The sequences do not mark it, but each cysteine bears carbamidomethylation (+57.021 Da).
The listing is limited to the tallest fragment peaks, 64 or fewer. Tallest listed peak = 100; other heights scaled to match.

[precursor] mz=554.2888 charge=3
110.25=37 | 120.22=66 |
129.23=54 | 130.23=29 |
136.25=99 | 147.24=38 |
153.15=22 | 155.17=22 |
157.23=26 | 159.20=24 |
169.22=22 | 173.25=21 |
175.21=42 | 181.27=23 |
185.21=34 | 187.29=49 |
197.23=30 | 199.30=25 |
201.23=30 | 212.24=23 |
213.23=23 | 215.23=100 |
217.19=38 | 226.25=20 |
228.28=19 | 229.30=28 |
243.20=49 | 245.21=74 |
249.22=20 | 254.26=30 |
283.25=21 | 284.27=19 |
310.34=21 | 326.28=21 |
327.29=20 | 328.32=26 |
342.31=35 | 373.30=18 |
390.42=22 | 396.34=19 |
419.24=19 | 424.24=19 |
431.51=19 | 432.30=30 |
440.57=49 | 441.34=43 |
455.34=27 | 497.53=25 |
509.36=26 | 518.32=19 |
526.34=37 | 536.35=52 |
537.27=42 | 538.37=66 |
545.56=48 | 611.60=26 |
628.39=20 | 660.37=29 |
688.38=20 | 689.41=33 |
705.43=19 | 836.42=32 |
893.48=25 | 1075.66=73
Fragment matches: imm. F 120.22, y1-H2O 129.23, y1 147.24, a2 215.23, b2 243.20, b3 342.31, y10++ 538.37, b11++ 628.39, y12++ 660.37, y10 1075.66
Candidate: EIVPM(+15.99)PAFTRPAGMK
Probability: 85%
Competing matches: none in contention
Mods: oxidation on M5
Elemental formula: C74H121N19O20S2
Calculated monoisotopic mass: 1659.8477 Da
Mass error: -1.9 ppm
Explained intensity: 25%
Bonds covered: 5 of 14

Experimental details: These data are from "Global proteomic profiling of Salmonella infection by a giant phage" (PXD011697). Species sampled: Salmonella phage SPN3US. The sample: material: cells; medium: M9CA medium with glucose. Enzymatic digestion was performed using trypsin. Spectrometer: Orbitrap Fusion Lumos. Fragment masses are of low resolution, good to about 0.5 m/z.